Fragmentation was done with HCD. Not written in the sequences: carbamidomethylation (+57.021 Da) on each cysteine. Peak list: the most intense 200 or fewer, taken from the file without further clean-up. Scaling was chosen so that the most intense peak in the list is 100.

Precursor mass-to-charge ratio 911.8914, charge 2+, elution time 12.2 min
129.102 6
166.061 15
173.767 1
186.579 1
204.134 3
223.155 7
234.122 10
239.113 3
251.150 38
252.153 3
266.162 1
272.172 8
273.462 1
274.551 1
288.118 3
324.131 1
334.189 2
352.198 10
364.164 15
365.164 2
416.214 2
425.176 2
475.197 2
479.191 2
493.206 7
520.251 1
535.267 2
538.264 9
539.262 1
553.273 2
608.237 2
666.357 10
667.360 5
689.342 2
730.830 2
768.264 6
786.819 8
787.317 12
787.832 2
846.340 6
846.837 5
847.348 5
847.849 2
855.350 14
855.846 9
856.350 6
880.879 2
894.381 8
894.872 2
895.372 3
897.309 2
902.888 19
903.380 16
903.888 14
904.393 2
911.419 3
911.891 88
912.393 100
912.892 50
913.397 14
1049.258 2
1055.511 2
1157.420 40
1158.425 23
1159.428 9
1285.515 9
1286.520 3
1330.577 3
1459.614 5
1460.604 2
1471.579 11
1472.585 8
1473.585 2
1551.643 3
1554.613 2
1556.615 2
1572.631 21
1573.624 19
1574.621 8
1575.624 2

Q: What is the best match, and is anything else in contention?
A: IHTGEKPYECDECGK, probability 85%; something else, probability 15%

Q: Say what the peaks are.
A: 204.13 (y2 +GK) | 364.16 (y3 +C) | 493.21 (y4 +E) | 608.24 (y5 +D) | 768.26 (y6 +C) | 897.31 (y7 +E) | 1157.42 (y9 +PY) | 1285.52 (y10 +K) | 1471.58 (y12 +GE) | 1572.63 (y13 +T) | 786.82 (y13^2+) | 855.35 (y14^2+ +H) | 251.15 (b2 +IH) | 352.20 (b3 +T) | 538.26 (b5 +GE) | 666.36 (b6 +K) | 1055.51 (b9 +PYE) | 1330.58 (b11 +CD) | 1459.61 (b12 +E) | 129.10 (y1-H2O) | 475.20 (y4-H2O) | 1554.61 (y13-H2O) | 846.34 (y14-H2O^2+) | 334.19 (b3-H2O) | 520.25 (b5-H2O) | 223.16 (a2) | 902.89 (precursor-H2O^2+) | 911.89 (precursor^2+) | 239.11 (internal HT) | 288.12 (internal TGE) | 416.21 (internal TGEK) | 425.18 (internal HTGE) | 252.15 (b2 M+1) | 365.16 (y3 M+1) | 539.26 (b5 M+1) | 667.36 (b6 M+1) | 787.32 (y13^2+ M+1) | 846.84 (y14-H2O^2+ M+1) | 855.85 (y14^2+ M+1) | 856.35 (y14^2+ M+2) | 912.39 (precursor^2+ M+1) | 912.89 (precursor^2+ M+2) | 913.40 (precursor^2+ M+3) | 1158.43 (y9 M+1) | 1159.43 (y9 M+2) | 1286.52 (y10 M+1) | 1472.59 (y12 M+1) | 1473.59 (y12 M+2) | 1573.62 (y13 M+1) | 1574.62 (y13 M+2) | 1575.62 (y13 M+3)

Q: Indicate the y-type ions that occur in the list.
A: y2, y3, y4, y5, y6, y7, y9, y10, y12, y13 and y14.

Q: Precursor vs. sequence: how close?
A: Calculated m/z: 911.8904; error: +1.1 ppm.

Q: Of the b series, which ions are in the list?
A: b2, b3, b5, b6, b9, b11 and b12.